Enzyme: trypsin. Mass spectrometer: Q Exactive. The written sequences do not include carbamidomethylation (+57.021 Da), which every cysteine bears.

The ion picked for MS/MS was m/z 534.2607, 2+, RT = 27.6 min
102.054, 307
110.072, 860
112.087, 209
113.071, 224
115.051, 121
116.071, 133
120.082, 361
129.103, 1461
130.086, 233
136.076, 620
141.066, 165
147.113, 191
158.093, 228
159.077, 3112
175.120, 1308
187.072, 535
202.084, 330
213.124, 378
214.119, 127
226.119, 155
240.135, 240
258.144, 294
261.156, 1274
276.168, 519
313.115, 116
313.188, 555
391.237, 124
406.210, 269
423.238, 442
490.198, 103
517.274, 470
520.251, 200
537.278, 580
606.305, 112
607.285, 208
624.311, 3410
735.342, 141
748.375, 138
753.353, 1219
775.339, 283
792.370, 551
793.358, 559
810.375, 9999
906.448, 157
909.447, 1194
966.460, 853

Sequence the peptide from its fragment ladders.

A neutral mass of 1066.507 Da follows from the precursor at m/z 534.2607 with charge 2+.

Here is the y series, read from the C-terminus and starting from water plus a proton (19.018):
y1 175.120: +156.102 = R
y2 276.168: +101.048 = T
y3 423.238: +147.070 = F
y4 537.278: +114.040 = N
y5 624.311: +87.033 = S
y6 753.353: +129.042 = E
y7 810.375: +57.022 = G
y8 909.447: +99.072 = V
y9 966.460: +57.013 = G
Spacing between the final y ion and MH+: 101.05 = T

Starting from a proton (1.007), the b series reads from the N-terminus:
b2 159.077: +158.070 = a gap (could be A + S, or G + T, in either order)
b3 258.144: +99.067 = V

The peptide comes out as TGVGESNFTR, calculated mass 1066.504 Da.

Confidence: secure, 99%
Labelled peaks:
mz,ion
102.05,Imm-E
112.09,Imm-R-17
120.08,Imm-F
141.07,b2-18
158.09,y1-17
159.08,b2
175.12,y1
187.07,int GE
202.08,int SN
214.12,int GVG
240.14,b3-18
258.14,b3
276.17,y2
406.21,y3-17
423.24,y3
520.25,y4-17
537.28,y4
606.31,y5-18
607.29,y5-17
624.31,y5
735.34,y6-18
753.35,y6
775.34,b8-17
792.37,y7-18
793.36,y7-17
810.38,y7
909.45,y8
966.46,y9